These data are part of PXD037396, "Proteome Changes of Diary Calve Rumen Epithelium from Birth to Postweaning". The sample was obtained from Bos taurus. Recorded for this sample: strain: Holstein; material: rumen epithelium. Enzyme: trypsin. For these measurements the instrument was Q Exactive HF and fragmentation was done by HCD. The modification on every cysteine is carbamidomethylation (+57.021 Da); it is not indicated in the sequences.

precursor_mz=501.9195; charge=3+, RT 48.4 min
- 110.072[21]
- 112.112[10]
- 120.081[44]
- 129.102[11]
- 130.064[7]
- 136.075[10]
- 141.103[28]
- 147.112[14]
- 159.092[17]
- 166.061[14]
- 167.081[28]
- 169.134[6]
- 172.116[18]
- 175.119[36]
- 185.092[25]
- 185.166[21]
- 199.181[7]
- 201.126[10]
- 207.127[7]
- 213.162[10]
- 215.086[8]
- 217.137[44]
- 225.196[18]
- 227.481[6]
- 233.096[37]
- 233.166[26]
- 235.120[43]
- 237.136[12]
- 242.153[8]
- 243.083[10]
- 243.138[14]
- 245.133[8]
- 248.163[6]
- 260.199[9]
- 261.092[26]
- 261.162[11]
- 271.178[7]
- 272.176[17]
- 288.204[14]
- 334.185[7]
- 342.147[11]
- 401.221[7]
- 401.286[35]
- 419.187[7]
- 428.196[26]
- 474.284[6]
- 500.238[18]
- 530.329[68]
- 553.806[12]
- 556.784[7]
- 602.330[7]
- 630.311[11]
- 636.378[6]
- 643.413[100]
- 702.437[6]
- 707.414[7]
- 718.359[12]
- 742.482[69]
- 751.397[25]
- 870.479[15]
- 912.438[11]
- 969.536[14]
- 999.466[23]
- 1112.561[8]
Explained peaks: 175.119: y1 +R, 288.204: y2 +I, 474.284: y3 +W, 718.359: y5 +ED, 912.438: y7 +GH, 999.466: y8 +S, 500.238: y8^2, 1112.561: y9 +L, 556.784: y9^2, 630.311: y10^2 +F, 245.133: b2 +ML, 271.178: y2-NH3, 217.137: a2, 110.072: immonium H, 120.081: immonium F, 159.092: immonium W
Interpretation: MLFLSGHEDWIR (prob. 0.99)
PTMs: none; Elemental formula: C69H102N18O18S; Calculated monoisotopic mass: 1502.7340 Da; Mass error: +1.8 ppm; Intensity explained: 24%; Backbone bonds with an ion: 8 of 11; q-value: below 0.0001; Protein's organism: Bos taurus; Measured neutral mass: 1502.737 Da; Order not shown by the fragments: M1-L2, G6-H7, E8-D9